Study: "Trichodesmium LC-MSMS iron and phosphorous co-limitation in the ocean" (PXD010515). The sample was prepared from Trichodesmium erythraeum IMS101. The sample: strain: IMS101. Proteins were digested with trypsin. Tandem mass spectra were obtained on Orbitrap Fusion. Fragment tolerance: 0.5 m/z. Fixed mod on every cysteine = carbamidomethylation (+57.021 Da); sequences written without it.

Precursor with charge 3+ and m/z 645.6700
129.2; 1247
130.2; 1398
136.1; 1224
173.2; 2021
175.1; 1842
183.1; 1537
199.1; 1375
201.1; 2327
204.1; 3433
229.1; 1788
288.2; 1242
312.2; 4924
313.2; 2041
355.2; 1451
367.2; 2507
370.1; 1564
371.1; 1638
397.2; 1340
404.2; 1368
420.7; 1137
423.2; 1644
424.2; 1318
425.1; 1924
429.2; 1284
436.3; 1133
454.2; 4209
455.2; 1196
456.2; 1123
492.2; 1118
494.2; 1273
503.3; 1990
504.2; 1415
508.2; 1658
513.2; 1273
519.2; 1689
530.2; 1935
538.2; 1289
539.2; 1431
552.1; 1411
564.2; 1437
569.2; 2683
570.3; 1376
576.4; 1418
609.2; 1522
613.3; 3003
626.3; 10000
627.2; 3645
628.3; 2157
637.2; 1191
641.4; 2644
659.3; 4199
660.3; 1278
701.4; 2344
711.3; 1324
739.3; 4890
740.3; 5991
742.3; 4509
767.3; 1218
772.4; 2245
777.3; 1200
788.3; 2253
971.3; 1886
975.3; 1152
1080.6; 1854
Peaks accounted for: 204.1 is y2 +GK | 367.2 is y3 +Y | 454.2 is y4 +S | 569.2 is y5 +N[+0.9840] | 626.3 is y6 +G | 739.3 is y7 +I | 1080.6 is y10 +DLL | 201.1 is b2 +SL | 429.2 is b4 +LD | 530.2 is b5 +T | 659.3 is b6 +E | 609.2 is y6-NH3 | 173.2 is a2 | 136.1 is imm(Y) | 455.2 is y4 M+1 | 627.2 is y6 M+1 | 660.3 is b6 M+1
Match: SLLDTEPVDLLIGN[+0.9840]SYGK
Confidence: confident, 98%
Share of listed intensity explained: 37%
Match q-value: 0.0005
Source protein: Nitrogenase molybdenum-iron protein beta chain (nifK, O84930)
Position in protein: 428-445
Species: Trichodesmium erythraeum
Observed mass: 1933.988 Da
Order not fixed by the main ion series: S1-L2, L3-D4, P7-V8, D9-L11, G17-K18